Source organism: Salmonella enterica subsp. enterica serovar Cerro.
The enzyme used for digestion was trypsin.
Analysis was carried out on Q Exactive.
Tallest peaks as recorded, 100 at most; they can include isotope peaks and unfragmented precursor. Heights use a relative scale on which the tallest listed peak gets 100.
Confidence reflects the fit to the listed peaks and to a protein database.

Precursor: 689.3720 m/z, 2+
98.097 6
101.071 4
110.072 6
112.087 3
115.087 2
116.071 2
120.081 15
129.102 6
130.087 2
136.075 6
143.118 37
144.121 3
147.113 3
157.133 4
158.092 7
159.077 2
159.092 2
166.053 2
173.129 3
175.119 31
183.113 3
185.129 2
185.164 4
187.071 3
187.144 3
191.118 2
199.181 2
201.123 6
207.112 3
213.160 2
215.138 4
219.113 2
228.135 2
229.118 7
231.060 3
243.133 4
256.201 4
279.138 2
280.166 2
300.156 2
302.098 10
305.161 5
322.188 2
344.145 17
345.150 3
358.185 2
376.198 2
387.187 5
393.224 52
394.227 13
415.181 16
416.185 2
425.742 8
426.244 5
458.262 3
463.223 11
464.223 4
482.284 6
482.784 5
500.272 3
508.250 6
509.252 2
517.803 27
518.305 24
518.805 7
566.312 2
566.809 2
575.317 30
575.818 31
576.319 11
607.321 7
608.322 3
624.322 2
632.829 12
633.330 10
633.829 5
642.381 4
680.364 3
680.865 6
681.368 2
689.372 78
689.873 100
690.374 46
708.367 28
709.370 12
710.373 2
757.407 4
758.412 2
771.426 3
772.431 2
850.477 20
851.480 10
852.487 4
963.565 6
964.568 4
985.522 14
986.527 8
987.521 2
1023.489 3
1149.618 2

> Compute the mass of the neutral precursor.
The calculation (m/z − 1.00728) × 2 returns 1376.729 Da.

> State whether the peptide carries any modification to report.
Yes. Mods: methylation on K6.

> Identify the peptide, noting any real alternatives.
{"IDDALK[Methyl]TVDAFR": 0.90}

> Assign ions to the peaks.
112.087: R-17 immonium, 120.081: F immonium, 157.133: AL-28 internal, 158.092: y1-17, 159.077: DA-28 internal, 175.119: y1, 185.129: AL internal, 187.071: DA internal, 191.118: AF-28 internal, 201.123: a2, 219.113: AF internal, 229.118: b2, 231.060: DD internal, 256.201: LK[Methyl] internal, 300.156: DAL internal, 302.098: DDA internal, 305.161: y2-17, 322.188: y2, 344.145: b3, 345.150: b3 isotope, 376.198: y3-17, 387.187: a4, 393.224: y3, 394.227: y3 isotope, 415.181: b4, 416.185: b4 isotope, 425.742: y7(2+), 426.244: y7(2+) isotope, 458.262: K[Methyl]TVD internal, 482.284: y8(2+), 482.784: y8(2+) isotope, 508.250: y4, 509.252: y4 isotope, 517.803: y9(2+), 518.305: y9(2+) isotope, 518.805: y9(2+) 2nd isotope, 566.312: y10-18(2+), 566.809: y10-18(2+) isotope, 575.317: y10(2+), 575.818: y10(2+) isotope, 576.319: y10(2+) 2nd isotope, 607.321: y5, 608.322: y5 isotope, 624.322: y11-17(2+), 632.829: y11(2+), 633.330: y11(2+) isotope, 633.829: y11(2+) 2nd isotope, 680.364: p-18(2+), 680.865: p-17(2+), 681.368: p-17(2+) isotope, 689.372: p(2+), 689.873: p(2+) isotope, 690.374: p(2+) 2nd isotope, 708.367: y6, 709.370: y6 isotope, 710.373: y6 2nd isotope, 771.426: b7, 772.431: b7 isotope, 850.477: y7, 851.480: y7 isotope, 852.487: y7 2nd isotope, 963.565: y8, 964.568: y8 isotope, 985.522: b9, 986.527: b9 isotope, 1149.618: y10

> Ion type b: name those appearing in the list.
b2, b3, b4, b7 and b9.

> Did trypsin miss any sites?
No, none.

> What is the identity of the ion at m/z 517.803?
m/z 517.803 is y9(2+): the last 9 residues (ALKTVDAFR), charge 2+.

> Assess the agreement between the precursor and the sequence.
Calc. m/z 689.3723, error -0.4 ppm.